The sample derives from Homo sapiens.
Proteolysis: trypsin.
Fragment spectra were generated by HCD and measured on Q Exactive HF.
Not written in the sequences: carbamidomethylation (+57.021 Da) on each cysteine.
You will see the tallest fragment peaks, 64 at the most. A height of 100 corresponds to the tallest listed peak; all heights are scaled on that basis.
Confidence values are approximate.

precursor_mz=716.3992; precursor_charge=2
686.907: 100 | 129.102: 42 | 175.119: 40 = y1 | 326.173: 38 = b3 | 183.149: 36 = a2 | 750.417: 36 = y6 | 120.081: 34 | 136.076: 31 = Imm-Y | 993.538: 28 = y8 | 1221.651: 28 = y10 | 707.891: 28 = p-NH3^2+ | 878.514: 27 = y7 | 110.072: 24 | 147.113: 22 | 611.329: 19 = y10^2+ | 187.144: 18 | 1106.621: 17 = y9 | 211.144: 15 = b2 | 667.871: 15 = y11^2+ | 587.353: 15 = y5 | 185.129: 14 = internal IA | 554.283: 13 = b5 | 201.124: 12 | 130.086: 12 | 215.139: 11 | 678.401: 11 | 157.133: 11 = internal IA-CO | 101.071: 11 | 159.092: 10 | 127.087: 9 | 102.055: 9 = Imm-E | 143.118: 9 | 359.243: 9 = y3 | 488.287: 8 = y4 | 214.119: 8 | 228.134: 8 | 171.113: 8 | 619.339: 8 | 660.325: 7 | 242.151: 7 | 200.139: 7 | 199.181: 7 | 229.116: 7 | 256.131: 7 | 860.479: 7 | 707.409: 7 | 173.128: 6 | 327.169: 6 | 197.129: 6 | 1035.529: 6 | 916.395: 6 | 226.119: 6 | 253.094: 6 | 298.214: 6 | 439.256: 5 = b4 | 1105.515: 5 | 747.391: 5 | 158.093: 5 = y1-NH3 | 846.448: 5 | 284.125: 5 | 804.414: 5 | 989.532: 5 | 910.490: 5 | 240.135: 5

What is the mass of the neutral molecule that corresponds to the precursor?
Applying (m/z − 1.00728) × 2 yields 1430.784 Da.

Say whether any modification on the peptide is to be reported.
Negative.

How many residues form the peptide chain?
It contains 12 residues.

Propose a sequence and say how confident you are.
1. PLDLDKYVEIAR | 0.99

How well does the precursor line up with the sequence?
Theoretical m/z = 716.3957, thus error = +4.8 ppm.